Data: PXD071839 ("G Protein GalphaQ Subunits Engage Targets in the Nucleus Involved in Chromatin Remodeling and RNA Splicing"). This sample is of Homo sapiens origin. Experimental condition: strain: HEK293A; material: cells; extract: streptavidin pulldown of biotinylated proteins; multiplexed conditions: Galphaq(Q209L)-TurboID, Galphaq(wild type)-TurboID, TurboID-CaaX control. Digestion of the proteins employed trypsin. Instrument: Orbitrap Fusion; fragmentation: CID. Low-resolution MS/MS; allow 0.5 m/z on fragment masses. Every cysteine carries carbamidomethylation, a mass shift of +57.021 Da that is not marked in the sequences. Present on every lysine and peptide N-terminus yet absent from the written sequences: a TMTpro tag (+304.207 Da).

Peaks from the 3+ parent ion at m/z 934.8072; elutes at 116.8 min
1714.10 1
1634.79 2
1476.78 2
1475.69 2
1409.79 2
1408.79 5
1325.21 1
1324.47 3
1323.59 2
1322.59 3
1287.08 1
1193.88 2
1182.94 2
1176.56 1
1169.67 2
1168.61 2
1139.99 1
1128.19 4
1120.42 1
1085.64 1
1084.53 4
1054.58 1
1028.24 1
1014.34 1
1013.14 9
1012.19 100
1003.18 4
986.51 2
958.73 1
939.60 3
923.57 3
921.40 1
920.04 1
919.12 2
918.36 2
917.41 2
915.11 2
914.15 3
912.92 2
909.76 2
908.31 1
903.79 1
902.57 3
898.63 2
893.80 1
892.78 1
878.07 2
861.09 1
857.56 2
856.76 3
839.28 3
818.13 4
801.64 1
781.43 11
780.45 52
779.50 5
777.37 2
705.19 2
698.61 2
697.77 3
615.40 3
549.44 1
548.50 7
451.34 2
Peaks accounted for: {"y2": 548.50, "y5": 939.60, "y10": 1408.79, "y10^2+": 705.19, "y12^2+": 818.13, "y16^2+": 1012.19, "y19^2+": 1169.67, "b4": 780.45, "b8": 1168.61, "b10^2+": 697.77, "b18^2+": 1128.19, "y16-18^2+": 1003.18, "b15-18^2+": 923.57, "y2 isotope": 549.44, "b4 isotope": 781.43, "y10 isotope": 1409.79}
Possible identities:
* CLSDPGPHPEPGEGEPFFPK (probable, 90%)
Modifications: only the fixed ones
Calculated monoisotopic mass: 2801.3980 Da
Matched intensity: 68%
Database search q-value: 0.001
Organism: Homo sapiens
Observed mass: 2801.400 Da
Order not fixed by the main ion series: L2-D4, P5-H8, P9-E10, P11-E15, P16-F18, P19-K20